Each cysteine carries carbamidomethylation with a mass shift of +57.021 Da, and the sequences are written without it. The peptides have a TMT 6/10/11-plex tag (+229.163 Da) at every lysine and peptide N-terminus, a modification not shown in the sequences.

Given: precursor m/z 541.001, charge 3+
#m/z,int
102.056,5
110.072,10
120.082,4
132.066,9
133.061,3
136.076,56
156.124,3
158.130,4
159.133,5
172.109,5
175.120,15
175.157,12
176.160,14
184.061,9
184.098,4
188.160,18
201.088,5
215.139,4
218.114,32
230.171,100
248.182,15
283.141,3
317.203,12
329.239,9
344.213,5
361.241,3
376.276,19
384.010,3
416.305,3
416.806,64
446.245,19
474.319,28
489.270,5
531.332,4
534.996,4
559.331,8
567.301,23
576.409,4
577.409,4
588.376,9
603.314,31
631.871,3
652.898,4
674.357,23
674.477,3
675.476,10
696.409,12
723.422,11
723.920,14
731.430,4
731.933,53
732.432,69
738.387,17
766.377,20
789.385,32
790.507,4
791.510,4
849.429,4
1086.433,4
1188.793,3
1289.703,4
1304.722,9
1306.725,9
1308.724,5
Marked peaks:
E immonium	102.056
tag ion	230.171
b1	317.203
y1	376.276
y3^2	416.806
b2	446.245
y4^2	474.319
a3	531.332
precursor-18^3	534.996
b3	559.331
y6^2	588.376
y7^2	652.898
b4	674.357
b5	789.385
Interpretation: SEIDN(deam)VKK (confidence 0.99)
Modified residues: deamidation on N5; Elemental formula: C63[13C]12H128N13[15N]3O22; Calculated monoisotopic mass: 1619.9703 Da; Matched intensity: 36%; Bonds covered: 6 of 7; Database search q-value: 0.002; Precursor neutral mass: 1619.981 Da; Residues whose order the peaks leave open: V6-K7

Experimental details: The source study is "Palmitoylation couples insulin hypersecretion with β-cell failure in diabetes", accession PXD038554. Taxonomy: Mus musculus. Digestion was done with trypsin. Instrument for these spectra: Q Exactive HF.